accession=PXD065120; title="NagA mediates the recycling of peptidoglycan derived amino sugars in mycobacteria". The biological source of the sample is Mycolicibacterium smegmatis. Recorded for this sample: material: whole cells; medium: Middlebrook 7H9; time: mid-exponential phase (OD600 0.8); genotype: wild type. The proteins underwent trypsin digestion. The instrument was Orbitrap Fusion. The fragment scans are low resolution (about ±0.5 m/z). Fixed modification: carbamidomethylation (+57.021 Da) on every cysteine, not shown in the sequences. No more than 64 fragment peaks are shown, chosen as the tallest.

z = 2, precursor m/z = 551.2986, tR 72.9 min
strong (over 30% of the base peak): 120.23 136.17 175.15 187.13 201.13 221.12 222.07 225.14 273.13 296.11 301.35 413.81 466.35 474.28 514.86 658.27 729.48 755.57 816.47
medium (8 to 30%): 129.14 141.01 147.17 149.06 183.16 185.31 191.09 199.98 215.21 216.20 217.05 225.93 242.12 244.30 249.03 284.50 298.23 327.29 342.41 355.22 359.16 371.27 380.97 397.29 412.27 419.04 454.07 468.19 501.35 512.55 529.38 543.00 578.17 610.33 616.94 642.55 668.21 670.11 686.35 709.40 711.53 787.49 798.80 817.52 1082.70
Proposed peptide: GDLSAAIDALR (high, 99%)
Formula: C46H80N14O17; Mass error: +0.1 ppm; Bonds covered: 6 of 10; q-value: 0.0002; Protein match: DUF58 domain-containing protein (MSMEI_3067, I7G8K6); Taxon: Mycolicibacterium smegmatis; Order taken from the database: G1-L3, A6-I7, A9-L10
Marked peaks:
| m/z | ion |
|---|---|
| 175.15 | y1 |
| 355.22 | b4-18 |
| 359.16 | y3 |
| 474.28 | y4 |
| 610.33 | b7-18 |
| 658.27 | y6 |
| 729.48 | y7 |
| 816.47 | y8 |
| 817.52 | y8 M+1 |